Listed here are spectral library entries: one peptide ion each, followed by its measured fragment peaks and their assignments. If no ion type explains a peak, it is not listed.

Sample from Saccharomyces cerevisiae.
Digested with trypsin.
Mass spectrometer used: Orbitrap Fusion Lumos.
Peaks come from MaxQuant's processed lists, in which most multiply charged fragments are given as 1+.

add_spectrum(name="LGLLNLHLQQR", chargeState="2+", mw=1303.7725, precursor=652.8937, x=[199.181,200.140,227.176,228.135,251.151,284.198,303.178,341.219,369.287,397.282,397.736,398.241,414.210,431.237,478.278,494.299,544.322,624.409,643.890,664.355,681.381,733.472,761.469,777.438,794.465,874.554,891.481,908.508,1002.610,1004.565,1021.592,1134.677,1174.671,1191.698,1304.783], rel_int=[3,2,3,7,3,30,8,5,5,3,3,6,2,20,3,10,37,4,3,6,91,5,10,2,41,5,12,100,3,7,53,14,7,25,65], ann=["int. LL-CO","int. LN-CO","int. LL","int. LN","int. LH","b3","y2","int. LLN","a4","b4","y6^2","int. GLLN","y3-NH3","y3","int. LNLH","b5-NH3","y4","b6","prec-H2O^2","y5-NH3","y5","a7","b7","y6-NH3","y6","b8","y7-NH3","y7","b9","y8-NH3","y8","y9","y10-NH3","y10","prec"])
ID confidence: 99%

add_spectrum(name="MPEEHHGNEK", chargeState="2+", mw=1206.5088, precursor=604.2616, x=[201.105,227.103,229.100,258.145,356.146,358.144,361.174,447.219,481.209,490.217,529.736,530.230,531.210,566.267,584.279,595.257,624.246,721.338,761.303,832.371,850.381,961.412,979.424,1058.466,1059.451,1061.413,1076.476,1207.520], rel_int=[4,5,3,4,5,5,4,11,2,4,8,4,5,5,14,11,6,13,3,4,14,7,20,4,4,5,100,55], ann=["a2","int. PE","b2","y2-H2O","int. PEE","b3","y6^2","y4","y8-H2O^2","y8^2","y9-H2O^2","y9-NH3^2","b9^2","y5-H2O","y5","prec-H2O^2","b5","y6","b6","y7-H2O","y7","y8-H2O","y8","y9-H2O","y9-NH3","b9","y9","prec"])
ID confidence: 99%

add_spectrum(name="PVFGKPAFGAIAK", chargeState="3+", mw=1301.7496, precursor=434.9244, x=[197.129,201.124,218.150,276.135,331.235,333.193,347.171,444.225,459.293,529.314,557.309,606.362,677.399,697.407,774.452,959.568,972.530,1106.639], rel_int=[23,37,17,9,5,8,6,24,12,9,17,17,15,19,100,11,9,14], ann=["b2","y2-NH3","y2","int. AFG","y3","int. FGK","int. AFGA","int. PAFGA","y5","b5","int. PAFGAI","y6","y7","b7","y8","y10","b10","y11"])
ID confidence: 99%